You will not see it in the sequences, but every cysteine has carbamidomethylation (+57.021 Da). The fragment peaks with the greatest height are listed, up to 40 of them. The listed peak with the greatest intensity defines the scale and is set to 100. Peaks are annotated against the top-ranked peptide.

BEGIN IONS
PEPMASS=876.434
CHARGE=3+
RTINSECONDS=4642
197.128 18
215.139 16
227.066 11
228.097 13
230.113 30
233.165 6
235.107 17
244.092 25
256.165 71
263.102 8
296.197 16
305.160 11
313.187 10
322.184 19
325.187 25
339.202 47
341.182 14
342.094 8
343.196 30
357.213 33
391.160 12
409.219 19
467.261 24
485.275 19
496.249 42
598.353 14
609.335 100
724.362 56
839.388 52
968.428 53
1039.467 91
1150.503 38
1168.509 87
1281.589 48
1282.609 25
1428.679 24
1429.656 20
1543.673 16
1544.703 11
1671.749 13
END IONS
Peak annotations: internal-LT-H2O at 197.128, internal-LT at 215.139, internal-TQ at 230.113, internal-SF at 235.107, internal-QD at 244.092, b2 at 256.165, internal-DF at 263.102, y2-NH3 at 305.160, y2 at 322.184, internal-LTQ-H2O at 325.187, b3-H2O at 339.202, internal-LTQ at 343.196, b3 at 357.213, internal-QDF at 391.160, y3 at 409.219, b4-H2O at 467.261, b4 at 485.275, y4 at 496.249, b5 at 598.353, y5 at 609.335, y6 at 724.362, y7 at 839.388, y8 at 968.428, y9 at 1039.467, y10-H2O at 1150.503, y10 at 1168.509, y11 at 1281.589, y13 at 1543.673, y14 at 1671.749
Match: (+43.01)-VLTQIGTSIQDFIEAEDDLSSFR (strong, 90%)
Modifications: carbamylation on the N-terminus | Formula: C114H179N29O42 | Calculated monoisotopic mass: 2626.2762 Da | Explained intensity: 87% | From protein: Periostin (POSTN, Q15063) | Residues: 229-251

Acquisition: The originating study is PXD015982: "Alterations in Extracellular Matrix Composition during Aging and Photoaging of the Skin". The sample analysed here came from Homo sapiens. Recorded for this sample: material: skin, forearm (sun-exposed). The proteins were cleaved with trypsin. The data come from LTQ Orbitrap Velos.